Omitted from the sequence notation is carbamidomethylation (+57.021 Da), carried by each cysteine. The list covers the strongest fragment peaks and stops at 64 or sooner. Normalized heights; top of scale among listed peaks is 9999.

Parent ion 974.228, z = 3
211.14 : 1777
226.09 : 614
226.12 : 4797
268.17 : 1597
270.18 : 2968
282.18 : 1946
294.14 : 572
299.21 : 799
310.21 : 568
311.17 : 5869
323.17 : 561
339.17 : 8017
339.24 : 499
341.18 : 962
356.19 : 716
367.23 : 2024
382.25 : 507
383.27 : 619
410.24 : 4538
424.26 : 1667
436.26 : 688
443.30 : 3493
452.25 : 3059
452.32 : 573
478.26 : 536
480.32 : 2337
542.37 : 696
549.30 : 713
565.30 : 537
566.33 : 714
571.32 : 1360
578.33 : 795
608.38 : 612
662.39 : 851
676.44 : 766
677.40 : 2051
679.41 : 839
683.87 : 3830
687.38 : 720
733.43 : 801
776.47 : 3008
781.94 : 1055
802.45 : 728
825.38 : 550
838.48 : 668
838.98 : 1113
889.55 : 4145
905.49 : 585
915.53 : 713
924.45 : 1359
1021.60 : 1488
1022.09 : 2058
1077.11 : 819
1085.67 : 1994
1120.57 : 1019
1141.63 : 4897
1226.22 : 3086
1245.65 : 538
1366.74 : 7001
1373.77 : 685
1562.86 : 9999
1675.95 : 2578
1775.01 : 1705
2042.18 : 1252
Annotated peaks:
211.14  internal-LP
226.09  b2-NH3
226.12  internal-QP
268.17  internal-PAV
270.18  internal-AVV
282.18  internal-PLA
310.21  internal-VLP
323.17  internal-PQP
339.17  b3-NH3
356.19  b3
367.23  internal-PAVV
383.27  internal-AVVL
410.24  internal-PLAQ
443.30  y4
452.25  b4-NH3
480.32  internal-PAVVL
542.37  y5
549.30  b5-NH3
565.30  internal-PQPEI
566.33  b5
571.32  y10^2
578.33  internal-PLAQPA
662.39  b6-NH3
679.41  b6
683.87  y12^2
733.43  b7-NH3
781.94  y14^2
802.45  y7
838.48  y15^2
838.98  y15^2 13C
915.53  y8
1021.60  y19^2
1077.11  y20-NH3^2
1141.63  y10
1226.22  y23^2
1366.74  y12
1562.86  y14
1675.95  y15
1775.01  y16
2042.18  y19
Best match: QNILPLAQPAVVLPVPQPEIMEVPKAK via the M+1 peak
Match confidence: fairly high
Lower-ranked matches: nothing close
Formula: C135H227N33O36S; Calculated mass: 2918.6667 Da; Matched intensity: 73%; Protein: Beta-casein (CSN2, P05814); Residues: 79-105; Taxon: Homo sapiens; Neutral mass: 2919.662 Da (M+1 peak)

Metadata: Sample organism: Homo sapiens. Sample conditions: material: breast milk. These are HCD spectra.